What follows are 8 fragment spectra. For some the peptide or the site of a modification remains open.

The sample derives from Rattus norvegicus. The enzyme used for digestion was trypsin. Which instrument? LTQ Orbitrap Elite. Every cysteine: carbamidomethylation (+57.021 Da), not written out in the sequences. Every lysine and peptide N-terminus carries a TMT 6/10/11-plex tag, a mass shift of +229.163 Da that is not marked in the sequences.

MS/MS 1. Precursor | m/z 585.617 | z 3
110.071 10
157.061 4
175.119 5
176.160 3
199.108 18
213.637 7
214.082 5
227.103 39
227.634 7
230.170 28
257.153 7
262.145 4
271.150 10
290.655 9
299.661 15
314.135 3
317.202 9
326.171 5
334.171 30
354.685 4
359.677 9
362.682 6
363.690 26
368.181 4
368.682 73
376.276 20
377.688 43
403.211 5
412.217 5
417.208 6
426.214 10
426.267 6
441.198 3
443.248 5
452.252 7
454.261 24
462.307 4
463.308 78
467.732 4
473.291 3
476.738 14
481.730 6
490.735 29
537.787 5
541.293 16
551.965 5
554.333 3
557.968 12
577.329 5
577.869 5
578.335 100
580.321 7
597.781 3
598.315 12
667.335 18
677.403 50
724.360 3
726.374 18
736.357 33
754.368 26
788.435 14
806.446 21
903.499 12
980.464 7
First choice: SHSGS(+79.97)SPEVDSK (prob. 85%); alternatively SHSGSS(+79.97)PEVDSK (prob. 15%)
The site of the modification is ambiguous.
Formula: C64[13C]8H118N17[15N]2O29P
Taxon: Rattus norvegicus
Annotation for the first candidate: immonium H = 110.071, internal PE-CO = 199.108, internal PE = 227.103, b2^2 = 227.634, whole tag = 230.170, b3-H2O^2 = 262.145, b3^2 = 271.150, b4-H2O^2 = 290.655, b4^2 = 299.661, internal SPE = 314.135, b1 = 317.202, internal PEV = 326.171, b5-H3PO4^2 = 334.171, y1 = 376.276, b6-H3PO4^2 = 377.688, b7-H3PO4^2 = 426.214, a2 = 426.267, internal PEVD = 441.198, y6-H2O^2 = 443.248, y6^2 = 452.252, b2 = 454.261, y2 = 463.308, b8-H3PO4^2 = 490.735, b3 = 541.293, y3 = 578.335, b10-H3PO4^2 = 597.781, b4 = 598.315, b5-H3PO4 = 667.335, y4 = 677.403, b6-H3PO4 = 754.368, y5-H2O = 788.435, y5 = 806.446, y6 = 903.499, b8-H3PO4 = 980.464

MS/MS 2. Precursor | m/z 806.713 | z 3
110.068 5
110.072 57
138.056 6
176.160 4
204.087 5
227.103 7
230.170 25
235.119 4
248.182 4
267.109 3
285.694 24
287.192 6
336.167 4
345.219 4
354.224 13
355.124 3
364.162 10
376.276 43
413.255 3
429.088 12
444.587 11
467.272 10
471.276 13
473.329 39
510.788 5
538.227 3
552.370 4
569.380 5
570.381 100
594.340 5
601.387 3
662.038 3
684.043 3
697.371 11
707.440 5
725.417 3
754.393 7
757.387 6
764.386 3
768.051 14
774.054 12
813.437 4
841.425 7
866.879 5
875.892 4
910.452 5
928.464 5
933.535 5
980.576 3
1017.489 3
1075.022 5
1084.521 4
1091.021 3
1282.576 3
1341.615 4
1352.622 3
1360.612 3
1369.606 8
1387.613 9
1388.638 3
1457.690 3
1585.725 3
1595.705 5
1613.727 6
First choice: GPSPEGSSSS(+79.97)ESSPEHPPK (prob. 40%); alternatively GPSPEGSSSSES(+79.97)SPEHPPK (prob. 25%); alternatively GPSPEGSSS(+79.97)SESSPEHPPK (prob. 20%); alternatively GPSPEGSS(+79.97)SSESSPEHPPK (prob. 10%)
The site of the modification is ambiguous.
Taxon: Rattus norvegicus
Annotation for the first candidate: immonium H = 110.072, internal PE = 227.103, whole tag = 230.170, internal HP = 235.119, internal EH = 267.109, y3^2 = 285.694, b1 = 287.192, y4^2 = 354.224, internal PEH = 364.162, y1 = 376.276, y6^2 = 467.272, b3 = 471.276, y2 = 473.329, y7^2 = 510.788, y3-H2O = 552.370, y3 = 570.381, b5 = 697.371, y4 = 707.440, b6 = 754.393, prec-H3PO4^3 = 774.054, b7 = 841.425, b16-H3PO4^2 = 875.892, b8-H2O = 910.452, b8 = 928.464, y6 = 933.535, y18-H3PO4^2 = 1017.489, b10-H3PO4 = 1084.521, b13-H3PO4 = 1387.613, b15-H3PO4 = 1613.727

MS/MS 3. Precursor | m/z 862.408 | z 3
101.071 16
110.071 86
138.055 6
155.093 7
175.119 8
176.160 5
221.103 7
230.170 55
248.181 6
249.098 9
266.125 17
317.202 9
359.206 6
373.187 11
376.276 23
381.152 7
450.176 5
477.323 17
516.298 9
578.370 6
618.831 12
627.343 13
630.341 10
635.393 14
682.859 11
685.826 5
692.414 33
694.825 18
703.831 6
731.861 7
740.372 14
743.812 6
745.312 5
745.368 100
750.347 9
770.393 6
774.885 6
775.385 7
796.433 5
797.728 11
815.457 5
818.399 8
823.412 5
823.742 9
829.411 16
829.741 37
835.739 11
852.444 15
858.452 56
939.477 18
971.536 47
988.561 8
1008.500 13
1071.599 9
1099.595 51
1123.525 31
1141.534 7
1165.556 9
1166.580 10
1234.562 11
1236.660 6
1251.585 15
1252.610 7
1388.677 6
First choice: SQANDILQHQDS(+79.97)SCGGTTK (prob. 98%)
Formula: C96[13C]8H172N29[15N]2O41PS
Annotation: immonium Q = 101.071, immonium H = 110.071, whole tag = 230.170, internal QH = 266.125, b1 = 317.202, y1 = 376.276, internal HQD = 381.152, y2 = 477.323, b3 = 516.298, y3 = 578.370, b9^2 = 618.831, b4 = 630.341, y4 = 635.393, b10^2 = 682.859, y5 = 692.414, y11-H3PO4^2 = 694.825, b11-NH3^2 = 731.861, b11^2 = 740.372, y11^2 = 743.812, b5 = 745.368, b12-H3PO4^2 = 774.885, b12-H3PO4^2 13C = 775.385, b13-H3PO4^2 = 818.399, prec-H3PO4^3 = 829.741, y6 = 852.444, b6 = 858.452, y7 = 939.477, b7 = 971.536, y8-H3PO4 = 1008.500, a8 = 1071.599, b8 = 1099.595, y9-H3PO4 = 1123.525, b9 = 1236.660, y10-H3PO4 = 1251.585

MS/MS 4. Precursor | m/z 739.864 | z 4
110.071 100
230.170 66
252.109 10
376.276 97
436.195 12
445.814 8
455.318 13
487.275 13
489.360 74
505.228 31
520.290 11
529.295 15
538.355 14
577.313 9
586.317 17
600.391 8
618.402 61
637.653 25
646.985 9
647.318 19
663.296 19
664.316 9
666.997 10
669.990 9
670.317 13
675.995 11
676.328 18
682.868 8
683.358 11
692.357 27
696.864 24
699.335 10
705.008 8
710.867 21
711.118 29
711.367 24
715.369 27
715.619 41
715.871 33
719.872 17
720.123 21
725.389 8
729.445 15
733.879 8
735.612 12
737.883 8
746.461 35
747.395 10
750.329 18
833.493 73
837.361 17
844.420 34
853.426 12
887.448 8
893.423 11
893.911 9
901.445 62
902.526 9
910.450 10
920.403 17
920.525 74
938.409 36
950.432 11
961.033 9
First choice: CDSASSTPKT(+79.97)PDGGHSSQEIK (prob. 99%)
Formula: C111[13C]12H202N30[15N]3O46PS
Annotation: immonium H = 110.071, whole tag = 230.170, internal GGH = 252.109, y1 = 376.276, internal PK = 455.318, y2 = 489.360, b2 = 505.228, y7-H2O^2 = 520.290, y7^2 = 529.295, y9-H2O^2 = 577.313, y9^2 = 586.317, y3-H2O = 600.391, y3 = 618.402, b4 = 663.296, y11-H2O^2 = 683.358, y11^2 = 692.357, b9^2 = 696.864, prec-H3PO4^4 = 715.369, prec-H3PO4^4 13C = 715.619, prec-H3PO4^4 13C2 = 715.871, y12-H3PO4^2 = 733.879, prec-NH3^4 = 735.612, y4 = 746.461, b5 = 750.329, y5 = 833.493, b6 = 837.361, b12-H3PO4^2 = 844.420, b14-H3PO4^2 = 901.445, b7-H2O = 920.403, y6 = 920.525, b7 = 938.409, b14^2 = 950.432, y14-H3PO4^2 = 961.033

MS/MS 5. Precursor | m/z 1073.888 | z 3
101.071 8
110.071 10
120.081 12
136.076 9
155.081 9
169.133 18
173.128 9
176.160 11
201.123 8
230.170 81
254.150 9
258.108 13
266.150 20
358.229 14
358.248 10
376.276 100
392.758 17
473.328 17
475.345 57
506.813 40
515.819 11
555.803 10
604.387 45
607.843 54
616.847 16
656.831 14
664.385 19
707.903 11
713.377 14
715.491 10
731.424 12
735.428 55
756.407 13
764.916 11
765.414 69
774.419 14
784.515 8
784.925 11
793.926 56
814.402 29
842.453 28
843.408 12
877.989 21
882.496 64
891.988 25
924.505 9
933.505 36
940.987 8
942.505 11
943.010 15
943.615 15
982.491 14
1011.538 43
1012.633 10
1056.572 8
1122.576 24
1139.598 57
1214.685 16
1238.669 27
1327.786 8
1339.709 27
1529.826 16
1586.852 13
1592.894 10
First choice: QKS(+79.97)LDSDLSDGPVTVQEFMEVK (prob. 99%)
Formula: C129[13C]12H231N29[15N]3O48PS
Taxon: Rattus norvegicus
Annotation: immonium Q = 101.071, immonium F = 120.081, internal GP = 155.081, internal LS-CO = 173.128, internal LS = 201.123, whole tag = 230.170, internal GPV = 254.150, internal QE = 258.108, b1 = 358.229, b2^2 = 358.248, y1 = 376.276, b3-H3PO4^2 = 392.758, y2 = 475.345, b5-H3PO4^2 = 506.813, b5^2 = 555.803, y3 = 604.387, b7-H3PO4^2 = 607.843, b7^2 = 656.831, b8-H3PO4^2 = 664.385, b9-H3PO4^2 = 707.903, b8^2 = 713.377, b2 = 715.491, y4 = 735.428, b10-H3PO4^2 = 765.414, b3-H3PO4 = 784.515, b11-H3PO4^2 = 793.926, b10^2 = 814.402, b12-H3PO4^2 = 842.453, b13-H3PO4^2 = 891.988, b14-H3PO4^2 = 942.505, b14-H3PO4^2 13C = 943.010, b14-H2O^2 = 982.491, y6 = 1011.538, y7-NH3 = 1122.576, y7 = 1139.598, b7-H3PO4 = 1214.685, y8 = 1238.669, y9 = 1339.709, b10-H3PO4 = 1529.826, b11-H3PO4 = 1586.852

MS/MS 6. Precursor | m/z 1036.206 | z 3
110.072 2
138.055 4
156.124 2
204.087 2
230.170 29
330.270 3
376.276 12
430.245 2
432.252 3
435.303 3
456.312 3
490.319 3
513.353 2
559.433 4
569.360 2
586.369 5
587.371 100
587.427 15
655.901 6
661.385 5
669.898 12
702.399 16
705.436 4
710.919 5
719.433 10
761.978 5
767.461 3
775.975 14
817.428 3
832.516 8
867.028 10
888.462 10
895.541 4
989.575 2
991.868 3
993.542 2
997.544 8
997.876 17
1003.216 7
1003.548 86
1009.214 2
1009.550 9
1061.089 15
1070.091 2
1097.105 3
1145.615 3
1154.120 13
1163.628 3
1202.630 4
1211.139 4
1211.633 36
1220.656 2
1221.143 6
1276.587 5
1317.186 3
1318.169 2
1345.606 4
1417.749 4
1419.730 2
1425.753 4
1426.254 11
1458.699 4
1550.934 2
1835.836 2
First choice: KPARPNSEVLLS(+79.97)GSEDADDPNK (prob. 99%)
Formula: C121[13C]12H220N32[15N]3O47P
Annotation: whole tag = 230.170, y1 = 376.276, b4^2 = 456.312, y2 = 490.319, a1 = 559.433, y3-H2O = 569.360, y3 = 587.371, b1 = 587.427, b8-NH3^2 = 661.385, b8^2 = 669.898, y4 = 702.399, b9-NH3^2 = 710.919, b9^2 = 719.433, b10-NH3^2 = 767.461, b10^2 = 775.975, y5 = 817.428, b11^2 = 832.516, b12-H3PO4^2 = 867.028, y6 = 888.462, b13-H3PO4^2 = 895.541, prec-H3PO4^3 = 1003.548, b16-H3PO4^2 = 1061.089, b18-H3PO4^2 = 1154.120, b19-H3PO4^2 = 1211.633, y10 = 1276.587, b21-H3PO4^2 = 1317.186, y11-H3PO4 = 1345.606, y12-H3PO4 = 1458.699, b10 = 1550.934

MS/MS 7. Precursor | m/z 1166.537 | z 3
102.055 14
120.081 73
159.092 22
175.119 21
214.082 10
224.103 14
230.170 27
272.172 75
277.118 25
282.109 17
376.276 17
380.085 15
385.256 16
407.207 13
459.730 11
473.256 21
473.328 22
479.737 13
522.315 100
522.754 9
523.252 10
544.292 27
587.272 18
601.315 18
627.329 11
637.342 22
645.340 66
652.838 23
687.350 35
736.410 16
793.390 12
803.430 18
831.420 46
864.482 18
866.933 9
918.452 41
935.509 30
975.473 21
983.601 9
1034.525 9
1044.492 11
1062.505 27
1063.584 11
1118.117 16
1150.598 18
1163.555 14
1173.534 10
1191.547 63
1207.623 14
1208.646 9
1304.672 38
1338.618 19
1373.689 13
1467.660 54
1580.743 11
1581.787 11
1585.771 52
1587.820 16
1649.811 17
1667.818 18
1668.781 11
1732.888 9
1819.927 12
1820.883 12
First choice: GGEATWSGSEFEISFPDS(+79.97)PGSQAQVDHLPR (prob. 99%)
Formula: C147[13C]4H223N39[15N]O54P
Annotation: immonium E = 102.055, immonium F = 120.081, immonium W = 159.092, y1 = 175.119, whole tag = 230.170, y2 = 272.172, internal EF = 277.118, internal PDS(+79.97) = 380.085, y3 = 385.256, b3 = 473.256, y4 = 522.315, b4 = 544.292, b5-H2O = 627.329, y5 = 637.342, b5 = 645.340, y12^2 = 652.838, y13-H3PO4^2 = 687.350, y6 = 736.410, y15-H3PO4^2 = 793.390, a6 = 803.430, b6 = 831.420, b7 = 918.452, y8 = 935.509, b8 = 975.473, b9-H2O = 1044.492, b9 = 1062.505, y10 = 1150.598, a10 = 1163.555, b10-H2O = 1173.534, b10 = 1191.547, y11 = 1207.623, y12 = 1304.672, b11 = 1338.618, y13-H3PO4 = 1373.689, b12 = 1467.660, b13 = 1580.743, y15-H3PO4 = 1585.771

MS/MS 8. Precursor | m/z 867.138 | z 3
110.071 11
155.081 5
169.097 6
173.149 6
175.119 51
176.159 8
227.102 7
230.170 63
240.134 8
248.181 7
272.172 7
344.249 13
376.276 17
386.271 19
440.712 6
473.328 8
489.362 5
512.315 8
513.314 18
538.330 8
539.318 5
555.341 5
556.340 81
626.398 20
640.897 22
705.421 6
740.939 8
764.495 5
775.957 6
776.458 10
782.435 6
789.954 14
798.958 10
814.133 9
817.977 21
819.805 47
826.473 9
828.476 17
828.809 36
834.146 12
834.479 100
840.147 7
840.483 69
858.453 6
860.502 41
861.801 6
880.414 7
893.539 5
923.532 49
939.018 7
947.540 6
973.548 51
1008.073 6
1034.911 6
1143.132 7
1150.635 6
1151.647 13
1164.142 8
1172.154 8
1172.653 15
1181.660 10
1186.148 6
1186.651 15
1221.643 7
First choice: RTS(+79.97)PEPAAAEKPAELPAAVR (prob. 95%)
Formula: C105[13C]8H190N29[15N]2O36P
Taxon: Rattus norvegicus
Annotation: internal PA = 169.097, y1 = 175.119, internal PE = 227.102, whole tag = 230.170, internal PAA = 240.134, b1 = 386.271, b5^2 = 440.712, y5 = 513.314, b3-H3PO4 = 556.340, y6 = 626.398, y10^2 = 640.897, y11^2 = 705.421, y12^2 = 740.939, y13^2 = 776.458, b5-H3PO4 = 782.435, b11-H3PO4^2 = 789.954, y8 = 826.473, prec-H3PO4^3 = 834.479, y15^2 = 860.502, b5 = 880.414, y9 = 923.532, y17^2 = 973.548, b10-H3PO4 = 1221.643